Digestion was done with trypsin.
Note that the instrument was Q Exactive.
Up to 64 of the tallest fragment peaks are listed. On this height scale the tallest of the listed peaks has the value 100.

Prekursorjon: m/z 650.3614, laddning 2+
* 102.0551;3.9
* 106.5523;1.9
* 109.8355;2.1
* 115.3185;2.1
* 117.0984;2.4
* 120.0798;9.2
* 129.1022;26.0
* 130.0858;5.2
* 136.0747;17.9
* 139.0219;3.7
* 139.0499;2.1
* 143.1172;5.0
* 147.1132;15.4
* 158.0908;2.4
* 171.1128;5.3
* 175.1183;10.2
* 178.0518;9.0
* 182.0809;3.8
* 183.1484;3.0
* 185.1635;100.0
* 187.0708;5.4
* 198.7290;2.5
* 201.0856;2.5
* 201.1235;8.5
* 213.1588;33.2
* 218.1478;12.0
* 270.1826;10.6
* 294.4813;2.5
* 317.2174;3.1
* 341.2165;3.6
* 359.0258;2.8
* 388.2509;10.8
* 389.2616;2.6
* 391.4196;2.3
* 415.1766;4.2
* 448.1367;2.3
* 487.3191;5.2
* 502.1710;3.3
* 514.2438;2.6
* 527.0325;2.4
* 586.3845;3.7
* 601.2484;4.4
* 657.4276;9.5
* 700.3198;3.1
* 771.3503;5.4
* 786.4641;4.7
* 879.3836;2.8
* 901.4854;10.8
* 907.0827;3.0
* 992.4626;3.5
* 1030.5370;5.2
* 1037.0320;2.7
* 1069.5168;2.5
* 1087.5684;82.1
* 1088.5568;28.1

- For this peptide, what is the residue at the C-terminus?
  Lysine, i.e. K.

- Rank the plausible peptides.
  VIGQ[+0.9840]DEAVVAVAK
Probability: 99%
Other possibilities: none

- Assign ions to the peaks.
  - 147.1132: y1
- 218.1478: y2
- 317.2174: y3
- 388.2509: y4
- 487.3191: y5
- 586.3845: y6
- 657.4276: y7
- 786.4641: y8
- 901.4854: y9
- 1030.5370: y10
- 1087.5684: y11
- 213.1588: b2
- 270.1826: b3
- 514.2438: b5
- 129.1022: y1-H2O
- 130.0858: y1-NH3
- 201.1235: y2-NH3
- 185.1635: a2
- 143.1172: internal-IG-CO
- 171.1128: internal-IG
- 187.0708: internal-GQ[+0.9840]
- 201.0856: internal-EA
- 341.2165: internal-AVVA
- 415.1766: internal-IGQ[+0.9840]D
- 102.0551: E immonium

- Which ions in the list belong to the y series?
  y1, y2, y3, y4, y5, y6, y7, y8, y9, y10 and y11.

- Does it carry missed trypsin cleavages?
  None.